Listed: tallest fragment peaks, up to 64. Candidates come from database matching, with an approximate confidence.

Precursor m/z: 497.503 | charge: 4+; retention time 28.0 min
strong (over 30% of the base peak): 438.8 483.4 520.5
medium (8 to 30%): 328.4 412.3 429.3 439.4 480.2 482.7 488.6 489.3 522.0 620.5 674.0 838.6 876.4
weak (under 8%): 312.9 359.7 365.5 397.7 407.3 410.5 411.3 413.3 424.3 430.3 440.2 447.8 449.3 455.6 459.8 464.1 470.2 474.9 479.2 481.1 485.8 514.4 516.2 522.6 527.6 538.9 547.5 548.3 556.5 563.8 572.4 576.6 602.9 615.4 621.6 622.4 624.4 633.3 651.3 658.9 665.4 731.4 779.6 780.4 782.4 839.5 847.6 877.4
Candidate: KYHPDVNKEPGAEDLFK
Confidence: 0.99
Next best: -
Modified residues: none
Formula: C90H135N23O28
Calculated mass: 1985.9847 Da
Intensity explained: 44%
Backbone bonds with an ion: 9 of 16
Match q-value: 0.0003
Taxon: Chlamydomonas reinhardtii
Neutral mass: 1985.983 Da
Residues the ladder does not order: Y2-H3, P4-D5, V6-K8, G11-A12, L15-K17
Fragment ions: {"520.5": "y14(3+)", "438.8": "y8(2+)", "429.3": "b3", "412.3": "b3-NH3", "489.3": "b13(3+)", "876.4": "y8", "328.4": "b8(3+)", "620.5": "y16(3+)", "674.0": "y12(2+)", "838.6": "b15-H2O(2+)", "779.6": "y7", "407.3": "y3", "877.4": "y8 M+1", "651.3": "y5", "430.3": "b3 M+1", "413.3": "b3-NH3 M+1"}

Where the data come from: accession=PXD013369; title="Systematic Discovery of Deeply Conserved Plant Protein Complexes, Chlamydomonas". Sample species: Chlamydomonas reinhardtii. Recorded for this sample: run type: fraction series; material: whole cells; fraction: 50. Enzyme: trypsin. The fragments were produced by CID. Fragment m/z values are accurate only to about 0.5.